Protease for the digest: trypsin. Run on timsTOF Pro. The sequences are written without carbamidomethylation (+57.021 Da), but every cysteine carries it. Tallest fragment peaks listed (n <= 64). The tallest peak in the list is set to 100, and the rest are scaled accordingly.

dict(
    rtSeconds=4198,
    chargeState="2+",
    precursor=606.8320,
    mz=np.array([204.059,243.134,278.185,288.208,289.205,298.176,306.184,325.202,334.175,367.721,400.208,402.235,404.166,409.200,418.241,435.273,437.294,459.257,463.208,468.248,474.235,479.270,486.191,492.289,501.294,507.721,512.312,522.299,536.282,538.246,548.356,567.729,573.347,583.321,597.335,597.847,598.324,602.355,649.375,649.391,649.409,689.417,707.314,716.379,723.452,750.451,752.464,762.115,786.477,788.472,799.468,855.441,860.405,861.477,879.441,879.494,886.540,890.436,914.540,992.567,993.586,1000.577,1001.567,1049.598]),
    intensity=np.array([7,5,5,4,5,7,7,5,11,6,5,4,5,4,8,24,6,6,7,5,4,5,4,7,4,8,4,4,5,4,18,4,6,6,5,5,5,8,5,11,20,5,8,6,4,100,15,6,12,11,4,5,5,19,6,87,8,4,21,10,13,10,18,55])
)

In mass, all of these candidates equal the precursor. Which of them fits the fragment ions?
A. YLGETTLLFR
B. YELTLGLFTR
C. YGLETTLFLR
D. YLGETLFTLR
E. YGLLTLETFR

Pick C, YGLETTLFLR. Matches (b and y ions) = 8 for A, 1 for B, 10 for C, 7 for D and 4 for E.

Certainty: near certain
Fragment matches: 750.451 y6; 879.494 y7; 1049.598 y9; 435.273 y3; 649.409 y5; 861.477 y7-H2O; 548.356 y4; 334.175 b3; 992.567 y8; 418.241 y3-NH3; 306.184 a3; 243.134 LE internal; 598.324 precursor-NH3++; 325.202 y5++; 288.208 y2